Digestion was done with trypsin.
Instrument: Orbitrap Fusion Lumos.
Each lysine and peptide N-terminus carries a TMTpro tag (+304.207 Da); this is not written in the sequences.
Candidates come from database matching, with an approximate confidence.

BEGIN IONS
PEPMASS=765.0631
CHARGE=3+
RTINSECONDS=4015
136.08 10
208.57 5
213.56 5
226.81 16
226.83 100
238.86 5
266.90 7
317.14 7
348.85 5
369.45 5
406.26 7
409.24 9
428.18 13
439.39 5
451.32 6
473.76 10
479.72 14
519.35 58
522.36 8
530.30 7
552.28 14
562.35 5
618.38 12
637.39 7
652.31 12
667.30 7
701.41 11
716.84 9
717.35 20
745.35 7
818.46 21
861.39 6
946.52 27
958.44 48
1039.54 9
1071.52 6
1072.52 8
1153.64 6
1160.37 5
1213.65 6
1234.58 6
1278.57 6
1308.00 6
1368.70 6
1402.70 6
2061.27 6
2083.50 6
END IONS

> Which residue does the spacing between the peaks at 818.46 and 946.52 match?
The spacing of 128.06 matches glutamine (Q), whose residue mass is 128.06.

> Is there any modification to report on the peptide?
None.

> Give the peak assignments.
mz,ion
552.28,y4
667.30,y5 +D
861.39,y7 +GH
958.44,y8 +P
479.72,y8^2+
1071.52,y9 +L
1234.58,y10 +Y
406.26,b1 +T
519.35,b2 +I
818.46,b5 +PSD
946.52,b6 +Q
428.18,internal-PSDQ
136.08,immonium Y
1072.52,y9 M+1

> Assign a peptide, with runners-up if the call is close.
1) TIPSDQLYLPGHDYVDR | 0.99

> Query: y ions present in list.
y4, y5, y7, y8, y9 and y10.

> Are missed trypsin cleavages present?
No, none.

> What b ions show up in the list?
b1, b2, b5 and b6.

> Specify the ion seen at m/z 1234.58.
The peak at m/z 1234.58 is the ion y10, which here means the last 10 residues (YLPGHDYVDR), charge 1+.